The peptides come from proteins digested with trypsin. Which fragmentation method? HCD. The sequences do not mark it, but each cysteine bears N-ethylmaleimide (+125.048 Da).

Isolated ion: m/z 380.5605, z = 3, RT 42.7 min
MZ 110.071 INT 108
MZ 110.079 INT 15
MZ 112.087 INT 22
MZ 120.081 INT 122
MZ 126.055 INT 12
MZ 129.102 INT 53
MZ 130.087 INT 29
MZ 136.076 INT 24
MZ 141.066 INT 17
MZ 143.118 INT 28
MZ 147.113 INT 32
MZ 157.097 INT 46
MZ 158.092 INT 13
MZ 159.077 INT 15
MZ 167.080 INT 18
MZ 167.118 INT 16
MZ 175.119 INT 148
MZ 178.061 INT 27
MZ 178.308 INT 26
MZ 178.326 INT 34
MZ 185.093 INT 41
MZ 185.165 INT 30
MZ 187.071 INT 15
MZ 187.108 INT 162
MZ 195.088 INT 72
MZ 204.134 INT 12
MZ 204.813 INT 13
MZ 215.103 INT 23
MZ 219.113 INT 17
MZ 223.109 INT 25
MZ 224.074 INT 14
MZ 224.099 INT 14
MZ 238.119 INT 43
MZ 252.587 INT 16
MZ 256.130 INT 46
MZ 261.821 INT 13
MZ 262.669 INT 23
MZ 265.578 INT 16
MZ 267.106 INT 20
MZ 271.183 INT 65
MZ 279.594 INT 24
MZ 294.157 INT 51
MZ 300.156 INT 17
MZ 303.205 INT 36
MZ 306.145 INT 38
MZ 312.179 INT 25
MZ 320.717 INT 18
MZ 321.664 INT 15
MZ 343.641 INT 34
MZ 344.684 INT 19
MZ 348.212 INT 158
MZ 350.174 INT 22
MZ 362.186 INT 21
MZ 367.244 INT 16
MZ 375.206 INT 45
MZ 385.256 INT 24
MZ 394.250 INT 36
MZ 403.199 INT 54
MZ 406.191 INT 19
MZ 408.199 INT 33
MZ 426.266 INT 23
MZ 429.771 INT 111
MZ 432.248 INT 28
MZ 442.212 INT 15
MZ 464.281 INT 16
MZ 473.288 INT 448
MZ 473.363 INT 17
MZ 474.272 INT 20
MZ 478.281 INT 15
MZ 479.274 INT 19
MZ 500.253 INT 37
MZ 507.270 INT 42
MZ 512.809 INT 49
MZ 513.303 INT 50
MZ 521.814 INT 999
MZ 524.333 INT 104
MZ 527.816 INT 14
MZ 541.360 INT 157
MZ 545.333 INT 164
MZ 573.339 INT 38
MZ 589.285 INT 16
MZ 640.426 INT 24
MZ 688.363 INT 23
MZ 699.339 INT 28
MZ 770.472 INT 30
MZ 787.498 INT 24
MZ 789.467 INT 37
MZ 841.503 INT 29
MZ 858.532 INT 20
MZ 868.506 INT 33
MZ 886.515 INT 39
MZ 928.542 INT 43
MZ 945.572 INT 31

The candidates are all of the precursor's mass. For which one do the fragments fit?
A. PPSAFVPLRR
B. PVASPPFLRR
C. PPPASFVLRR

A - PPSAFVPLRR. b and y ions with a match: 13 for A, 2 for B and 4 for C.

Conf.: 99%
Identified fragments: 112.087: immonium R-NH3, 120.081: immonium F, 141.066: internal-SA-H2O, 157.097: internal-PS-CO, 158.092: y1-NH3, 159.077: internal-SA, 167.080: internal-PS-H2O, 167.118: a2, 175.119: y1, 185.093: internal-PS, 219.113: internal-AF, 238.119: internal-PSA-H2O, 256.130: internal-PSA, 262.669: y4-NH3++, 271.183: y4++, 306.145: internal-SAF, 320.717: y5++, 348.212: y9+++, 367.244: internal-PLR, 394.250: y6++, 403.199: internal-PSAF, 429.771: y7++, 464.281: y8-H2O++, 473.288: y8++, 500.253: b5, 512.809: y9-H2O++, 513.303: y9-NH3++, 521.814: y9++, 524.333: y4-NH3, 541.360: y4, 640.426: y5, 770.472: y6-NH3, 787.498: y6, 841.503: y7-NH3, 858.532: y7, 928.542: y8-NH3, 945.572: y8